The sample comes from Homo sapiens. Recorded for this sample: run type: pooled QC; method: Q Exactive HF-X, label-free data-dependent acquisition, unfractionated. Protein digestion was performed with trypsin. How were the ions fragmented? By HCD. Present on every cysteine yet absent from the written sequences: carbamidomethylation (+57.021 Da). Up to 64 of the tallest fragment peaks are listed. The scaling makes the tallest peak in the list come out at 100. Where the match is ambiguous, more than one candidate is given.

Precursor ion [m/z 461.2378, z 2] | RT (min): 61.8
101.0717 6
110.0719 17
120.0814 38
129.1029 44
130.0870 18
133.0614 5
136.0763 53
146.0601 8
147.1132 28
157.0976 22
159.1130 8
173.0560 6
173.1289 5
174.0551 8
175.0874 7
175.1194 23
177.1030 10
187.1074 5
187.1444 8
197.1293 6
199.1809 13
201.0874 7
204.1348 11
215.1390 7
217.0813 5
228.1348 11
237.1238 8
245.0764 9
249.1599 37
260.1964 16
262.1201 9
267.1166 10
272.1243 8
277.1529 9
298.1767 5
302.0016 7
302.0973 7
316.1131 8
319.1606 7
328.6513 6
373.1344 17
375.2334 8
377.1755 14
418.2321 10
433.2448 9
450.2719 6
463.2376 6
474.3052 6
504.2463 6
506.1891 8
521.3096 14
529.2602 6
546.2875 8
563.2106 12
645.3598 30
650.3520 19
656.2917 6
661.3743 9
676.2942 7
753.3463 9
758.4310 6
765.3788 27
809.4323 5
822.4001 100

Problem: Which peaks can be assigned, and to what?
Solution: 147.1132 is y1 +K | 260.1964 is y2 +I | 450.2719 is y3 +W[Trp->Kynurenin] | 521.3096 is y4 +A | 650.3520 is y5 +E | 765.3788 is y6 +D | 822.4001 is y7 +G | 157.0976 is b2 +VG | 272.1243 is b3 +D | 130.0870 is y1-NH3 | 433.2448 is y3-NH3 | 129.1029 is a2 | 302.0973 is internal GDE | 316.1131 is internal DEA | 373.1344 is internal GDEA | 504.2463 is internal EAW[Trp->Kynurenin]I | 506.1891 is internal DEAW[Trp->Kynurenin]

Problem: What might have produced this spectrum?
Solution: VGDEAW[Trp->Kynurenin]IK [90%]

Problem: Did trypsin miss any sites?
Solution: No missed sites.

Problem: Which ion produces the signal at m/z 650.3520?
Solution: m/z 650.3520 is labelled y5, which refers to the last 5 residues (EAWIK), charge 1+.

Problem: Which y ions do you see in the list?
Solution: y1, y2, y3, y4, y5, y6 and y7.

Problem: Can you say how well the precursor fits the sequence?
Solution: That is an error of +0.8 ppm, since the calculated m/z is 461.2375.